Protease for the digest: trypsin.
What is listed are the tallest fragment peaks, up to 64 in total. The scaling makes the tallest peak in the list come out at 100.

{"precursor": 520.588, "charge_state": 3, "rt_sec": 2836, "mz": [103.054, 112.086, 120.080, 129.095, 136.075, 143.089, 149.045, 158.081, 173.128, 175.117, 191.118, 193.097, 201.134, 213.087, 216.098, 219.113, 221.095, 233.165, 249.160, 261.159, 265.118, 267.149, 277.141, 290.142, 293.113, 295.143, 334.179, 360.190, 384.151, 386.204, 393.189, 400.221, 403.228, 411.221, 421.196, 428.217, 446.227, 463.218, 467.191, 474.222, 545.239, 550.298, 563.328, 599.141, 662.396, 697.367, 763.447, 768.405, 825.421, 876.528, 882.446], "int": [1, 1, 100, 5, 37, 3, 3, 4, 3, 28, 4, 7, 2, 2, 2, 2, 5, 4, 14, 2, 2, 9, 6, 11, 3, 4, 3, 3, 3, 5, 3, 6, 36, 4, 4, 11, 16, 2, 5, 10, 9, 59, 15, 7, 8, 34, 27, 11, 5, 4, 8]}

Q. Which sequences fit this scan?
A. LGYETNGGAFFLDR, probability 0.99

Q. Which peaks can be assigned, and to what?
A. 112.086 = immonium R-NH3, 120.080 = immonium F, 136.075 = immonium Y, 175.117 = y1, 191.118 = internal-AF-CO, 216.098 = internal-TN, 219.113 = internal-AF, 233.165 = internal-FL-CO, 261.159 = internal-FL, 265.118 = internal-YE-CO, 267.149 = internal-FF-CO, 290.142 = y2, 293.113 = internal-YE, 295.143 = internal-FF, 334.179 = b3, 386.204 = y3-NH3, 403.228 = y3, 463.218 = b4, 550.298 = y4, 697.367 = y5, 768.405 = y6, 825.421 = y7, 882.446 = y8